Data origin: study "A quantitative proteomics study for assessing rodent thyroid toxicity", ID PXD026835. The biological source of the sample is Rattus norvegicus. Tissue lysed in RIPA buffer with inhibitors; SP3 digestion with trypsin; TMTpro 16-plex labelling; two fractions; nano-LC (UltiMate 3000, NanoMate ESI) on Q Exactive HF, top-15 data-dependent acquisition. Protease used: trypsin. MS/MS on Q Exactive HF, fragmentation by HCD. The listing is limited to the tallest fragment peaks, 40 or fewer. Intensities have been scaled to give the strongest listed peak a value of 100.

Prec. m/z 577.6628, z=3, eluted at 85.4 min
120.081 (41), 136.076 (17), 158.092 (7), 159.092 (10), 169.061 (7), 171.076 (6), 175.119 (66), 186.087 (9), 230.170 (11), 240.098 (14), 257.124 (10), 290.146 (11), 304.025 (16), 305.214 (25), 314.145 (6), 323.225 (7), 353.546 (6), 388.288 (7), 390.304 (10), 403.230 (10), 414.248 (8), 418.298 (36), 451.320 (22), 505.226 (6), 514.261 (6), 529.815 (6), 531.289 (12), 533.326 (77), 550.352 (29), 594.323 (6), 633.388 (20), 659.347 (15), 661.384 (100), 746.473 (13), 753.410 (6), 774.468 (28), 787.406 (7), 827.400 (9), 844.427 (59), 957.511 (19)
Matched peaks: 175.119: y1 +R, 290.146: y2 +D, 403.230: y3 +L, 531.289: y4 +Q, 659.347: y5 +Q, 787.406: y6 +Q, 844.427: y7 +G, 957.511: y8 +L, 418.298: b1 +(+304.21)-L, 533.326: b2 +D, 661.384: b3 +Q, 774.468: b4 +L, 158.092: y1-NH3, 514.261: y4-NH3, 827.400: y7-NH3, 390.304: a1, 633.388: a3, 746.473: a4, 186.087: int(GQ), 257.124: int(QQ), 314.145: int(GQQ), 305.214: intact tag
Likeliest peptide: (+304.21)-LDQLLGQQQLDR (0.70); or (+304.21)-LDQILGQQQLDR (0.30)
I/L variants: identical fragment masses.
Precursor neutral mass: 1729.967 Da